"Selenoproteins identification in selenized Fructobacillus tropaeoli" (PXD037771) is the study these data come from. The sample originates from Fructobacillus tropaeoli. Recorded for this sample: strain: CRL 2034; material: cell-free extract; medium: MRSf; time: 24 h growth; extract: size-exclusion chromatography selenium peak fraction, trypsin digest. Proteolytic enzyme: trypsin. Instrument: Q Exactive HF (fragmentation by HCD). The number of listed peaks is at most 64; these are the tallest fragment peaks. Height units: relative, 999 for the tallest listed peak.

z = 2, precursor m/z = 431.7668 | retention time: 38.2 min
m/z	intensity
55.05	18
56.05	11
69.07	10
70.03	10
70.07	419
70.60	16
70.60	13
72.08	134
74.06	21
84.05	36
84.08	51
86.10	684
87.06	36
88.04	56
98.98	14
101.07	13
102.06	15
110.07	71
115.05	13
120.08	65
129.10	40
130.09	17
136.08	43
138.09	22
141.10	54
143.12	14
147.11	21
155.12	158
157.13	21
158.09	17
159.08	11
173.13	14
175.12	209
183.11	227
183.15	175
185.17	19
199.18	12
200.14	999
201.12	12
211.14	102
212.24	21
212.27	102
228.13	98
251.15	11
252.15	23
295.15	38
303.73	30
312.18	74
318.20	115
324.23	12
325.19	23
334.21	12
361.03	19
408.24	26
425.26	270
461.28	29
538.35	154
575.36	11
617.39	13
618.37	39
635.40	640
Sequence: NLPLLHR
Confidence: confident
Calculated monoisotopic mass: 861.5185 Da
Error: +0.7 ppm
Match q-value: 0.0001
Observed mass: 861.519 Da
What each peak is: {"imm. P": 70.07, "imm. L/I": 86.10, "a1": 87.06, "imm. H": 110.07, "y1-NH3": 158.09, "y1": 175.12, "int. LP-CO": 183.15, "a2": 200.14, "int. LP": 211.14, "b2": 228.13, "int. LH": 251.15, "y2-NH3": 295.15, "y2": 312.18, "y5^2": 318.20, "int. LPL": 324.23, "b3": 325.19, "y3-NH3": 408.24, "y3": 425.26, "int. PLLH": 461.28, "y4": 538.35, "y5-NH3": 618.37, "y5": 635.40}